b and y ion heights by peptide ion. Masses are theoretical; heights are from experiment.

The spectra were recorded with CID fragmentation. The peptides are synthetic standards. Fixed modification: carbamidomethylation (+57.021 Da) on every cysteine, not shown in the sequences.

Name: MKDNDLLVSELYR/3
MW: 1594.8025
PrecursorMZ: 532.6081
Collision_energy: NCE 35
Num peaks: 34
175.119 33 y1
188.088 5 b3^2+
226.137 21 y3^2+
245.110 31 b4^2+
260.143 49 b2
290.658 15 y4^2+
302.623 12 b5^2+
334.174 242 y5^2+
338.182 266 y2
359.165 85 b6^2+
375.170 79 b3
383.708 460 y6^2+
415.707 304 b7^2+
440.250 111 y7^2+
451.266 417 y3
465.242 814 b8^2+
489.213 44 b4
496.792 29 y8^2+
508.758 266 b9^2+
554.306 24 y9^2+
573.279 349 b10^2+
580.309 256 y4
604.240 28 b5
611.327 18 y10^2+
629.821 332 b11^2+
667.341 999 y5
711.353 110 b12^2+
717.324 123 b6
766.409 359 y6
830.408 313 b7
879.493 75 y7
929.476 184 b8
1016.508 8 b9
1145.551 6 b10

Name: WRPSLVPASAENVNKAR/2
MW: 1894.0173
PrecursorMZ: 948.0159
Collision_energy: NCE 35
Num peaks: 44
343.188 230 b2
374.251 20 y3
440.240 8 b3
451.246 1 y8^2+
454.261 23 b8^2+
488.294 20 y4
494.762 12 y9^2+
527.273 33 b4
530.281 2 y10^2+
533.296 3 b10^2+
578.807 77 y11^2+
587.362 35 y5
597.817 9 b11^2+
628.341 11 y12^2+
640.357 75 b5
654.838 16 b12^2+
701.405 354 y6
704.373 27 b13^2+
728.399 5 y14^2+
739.425 279 b6
761.394 12 b14^2+
776.926 84 y15^2+
825.442 20 b15^2+
830.448 33 y7
836.478 10 b7
854.976 90 y16^2+
860.960 78 b16^2+
901.485 62 y8
907.515 39 b8
988.517 58 y9
994.547 19 b9
1059.554 33 y10
1065.584 36 b10
1156.607 999 y11
1194.627 286 b11
1255.675 170 y12
1308.670 63 b12
1368.759 56 y13
1407.738 55 b13
1455.791 21 y14
1521.781 66 b14
1552.844 960 y15
1649.876 27 b15
1720.913 109 b16

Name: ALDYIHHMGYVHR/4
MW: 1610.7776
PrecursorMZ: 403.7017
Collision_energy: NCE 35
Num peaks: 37
137.754 1 y3^3+
156.593 2 y2^2+
175.119 5 y1
185.128 43 b2
192.108 1 y4^3+
206.127 2 y3^2+
211.115 2 y5^3+
254.795 1 y6^3+
284.145 1 b7^3+
287.658 2 y4^2+
300.155 10 b3
300.482 10 y7^3+
312.178 6 y2
316.169 2 y5^2+
327.825 1 b8^3+
346.168 9 y8^3+
346.832 2 b9^3+
381.689 10 y6^2+
383.863 25 y9^3+
411.246 3 y3
438.217 56 y10^3+
450.219 8 y7^2+
463.219 1 b4
476.559 999 y11^3+
479.896 2 b12^3+
514.254 101 y12^3+
518.748 33 y8^2+
519.745 5 b9^2+
574.310 3 y4
575.290 21 y9^2+
601.277 4 b10^2+
631.331 5 y5
656.822 2 y10^2+
713.362 1 b6
714.336 1 y11^2+
762.372 1 y6
899.430 1 y7

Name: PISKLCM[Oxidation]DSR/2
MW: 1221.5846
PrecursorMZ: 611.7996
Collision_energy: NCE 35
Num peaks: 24
175.119 11 y1
211.144 66 b2
262.151 925 y2
270.181 10 b5^2+
298.176 82 b3
350.197 1 b6^2+
377.178 21 y3
399.168 18 y6^2+
426.271 139 b4
463.215 52 y7^2+
481.228 36 b8^2+
506.731 497 y8^2+
524.213 48 y4
539.355 163 b5
563.273 189 y9^2+
684.244 348 y5
699.386 33 b6
797.328 406 y6
846.421 30 b7
925.423 126 y7
961.448 999 b8
1012.455 380 y8
1048.480 28 b9
1125.539 9 y9

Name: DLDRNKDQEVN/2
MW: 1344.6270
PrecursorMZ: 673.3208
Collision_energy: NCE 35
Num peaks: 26
229.118 41 b2
232.129 6 y2
344.145 39 b3
361.172 15 y3
371.696 19 b6^2+
429.209 100 b7^2+
489.230 67 y4
493.239 178 b8^2+
500.246 70 b4
501.752 151 y8^2+
557.760 269 b9^2+
559.265 73 y9^2+
604.257 13 y5
607.294 999 b10^2+
614.289 105 b5
615.807 402 y10^2+
732.352 5 y6
742.384 187 b6
846.395 40 y7
857.411 296 b7
985.470 122 b8
1002.496 6 y8
1114.512 38 b9
1117.523 3 y9
1213.581 5 b10
1230.607 5 y10

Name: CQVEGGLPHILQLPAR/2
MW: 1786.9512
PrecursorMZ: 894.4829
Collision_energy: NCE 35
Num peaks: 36
289.096 41 b2
343.209 92 y3
388.165 43 b3
456.293 81 y4
474.293 17 y8^2+
517.208 34 b4
522.819 30 y9^2+
546.269 4 b10^2+
574.229 18 b5
579.361 12 y10^2+
584.352 97 y5
631.250 32 b6
636.383 39 y12^2+
697.436 256 y6
700.904 58 y13^2+
723.382 19 b13^2+
744.334 139 b7
750.438 140 y14^2+
771.909 13 b14^2+
810.520 84 y7
814.468 33 y15^2+
841.387 42 b8
947.578 28 y8
978.446 31 b9
1044.631 999 y9
1091.530 182 b10
1157.715 66 y10
1204.614 67 b11
1214.737 83 y11
1271.758 163 y12
1332.673 89 b12
1400.801 123 y13
1445.757 131 b13
1499.869 55 y14
1542.810 6 b14
1613.847 12 b15

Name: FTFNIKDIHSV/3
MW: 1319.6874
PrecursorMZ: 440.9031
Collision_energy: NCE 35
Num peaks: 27
171.592 1 y3^2+
205.118 45 y2
228.134 2 y4^2+
249.123 196 b2
285.648 2 y5^2+
342.177 18 y3
349.695 10 y6^2+
376.211 6 b6^2+
396.192 35 b3
406.237 10 y7^2+
433.724 18 b7^2+
455.261 58 y4
463.259 25 y8^2+
490.266 5 b8^2+
510.235 7 b4
536.793 999 y9^2+
558.795 72 b9^2+
570.288 49 y5
587.317 471 y10^2+
602.311 24 b10^2+
623.319 10 b5
698.383 15 y6
751.414 1 b6
811.467 6 y7
866.441 4 b7
925.510 4 y8
979.525 5 b8

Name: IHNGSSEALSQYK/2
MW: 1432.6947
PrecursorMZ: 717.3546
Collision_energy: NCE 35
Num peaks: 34
251.150 296 b2
310.176 38 y2
355.198 1 y6^2+
365.193 80 b3
398.683 2 b8^2+
419.719 1 y7^2+
422.215 15 b4
438.235 22 y3
455.225 2 b9^2+
463.235 3 y8^2+
498.741 4 b10^2+
506.751 2 y9^2+
509.247 27 b5
525.267 172 y4
535.262 3 y10^2+
562.770 5 b11^2+
592.283 7 y11^2+
596.279 12 b6
638.351 66 y5
644.302 14 b12^2+
660.813 830 y12^2+
709.388 184 y6
725.321 10 b7
796.358 64 b8
838.430 46 y7
909.442 144 b9
925.463 99 y8
996.474 34 b10
1012.495 81 y9
1069.516 321 y10
1124.533 53 b11
1183.559 999 y11
1287.596 38 b12
1320.618 4 y12

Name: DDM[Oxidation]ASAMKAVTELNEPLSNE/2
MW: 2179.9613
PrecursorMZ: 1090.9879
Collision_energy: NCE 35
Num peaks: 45
349.135 25 y3
378.097 13 b3
449.134 15 b4
462.219 6 y4
536.166 20 b5
559.272 999 y5
569.249 9 b11^2+
607.203 48 b6
633.771 5 b12^2+
688.315 171 y6
690.313 14 b13^2+
722.370 15 y13^2+
738.243 128 b7
747.334 11 b14^2+
802.358 298 y7
811.855 38 b15^2+
823.409 12 y15^2+
860.382 33 b16^2+
866.338 49 b8
902.443 21 y17^2+
915.442 617 y8
916.924 341 b17^2+
937.375 119 b9
960.440 169 b18^2+
975.961 45 y18^2+
1017.461 235 b19^2+
1033.474 196 y19^2+
1036.444 807 b10
1044.484 213 y9
1137.491 206 b11
1145.532 523 y10
1244.600 99 y11
1266.534 610 b12
1315.638 96 y12
1379.618 469 b13
1443.733 71 y13
1493.661 252 b14
1574.773 43 y14
1622.704 926 b15
1645.810 23 y15
1719.756 8 b16
1732.842 25 y16
1803.879 7 y17
1832.840 55 b17
1919.873 14 b18